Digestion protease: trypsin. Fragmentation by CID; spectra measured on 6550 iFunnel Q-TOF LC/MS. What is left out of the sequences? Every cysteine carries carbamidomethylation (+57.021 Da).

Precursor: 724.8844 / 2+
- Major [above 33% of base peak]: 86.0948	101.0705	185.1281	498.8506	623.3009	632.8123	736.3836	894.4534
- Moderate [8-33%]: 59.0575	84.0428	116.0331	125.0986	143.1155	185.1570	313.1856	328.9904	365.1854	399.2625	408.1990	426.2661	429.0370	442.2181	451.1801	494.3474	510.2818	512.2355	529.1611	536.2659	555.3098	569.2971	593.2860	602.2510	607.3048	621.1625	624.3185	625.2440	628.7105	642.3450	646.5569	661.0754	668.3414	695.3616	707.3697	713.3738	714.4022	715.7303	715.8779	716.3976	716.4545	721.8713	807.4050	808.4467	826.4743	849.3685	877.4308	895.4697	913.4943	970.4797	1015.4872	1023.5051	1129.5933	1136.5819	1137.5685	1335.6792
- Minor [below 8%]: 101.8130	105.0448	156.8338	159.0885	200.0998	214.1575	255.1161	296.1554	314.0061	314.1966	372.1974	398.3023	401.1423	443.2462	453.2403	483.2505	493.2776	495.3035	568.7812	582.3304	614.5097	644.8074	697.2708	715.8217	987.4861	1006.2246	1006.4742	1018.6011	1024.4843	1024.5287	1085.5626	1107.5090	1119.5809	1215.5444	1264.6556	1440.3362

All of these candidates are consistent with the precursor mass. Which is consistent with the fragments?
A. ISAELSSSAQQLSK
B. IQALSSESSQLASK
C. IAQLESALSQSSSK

(C)
Matches (b and y ions) = 2 for A, 6 for B and 19 for C.

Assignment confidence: near certain
Peak labels: b2 (185.1281), y12^2+ (632.8123), y7 (736.3836), imm Q (101.0705), imm L/I (86.0948), y6 (623.3009), y9 (894.4534), y10 (1023.5051), b3 (313.1856), y8 (807.4050), b5 (555.3098), b4 (426.2661), y13^2+ (668.3414), y11 (1136.5819), b6 (642.3450), y5 (536.2659), y9-NH3 (877.4308), b8 (826.4743), b9 (913.4943), b7-H2O (695.3616), b7 (713.3738), y12-NH3^2+ (624.3185), b8-H2O (808.4467), y13 (1335.6792), p-H2O^2+ (715.8779), b3-NH3 (296.1554), y10-NH3 (1006.4742), b10-NH3 (1024.5287), y12 (1264.6556)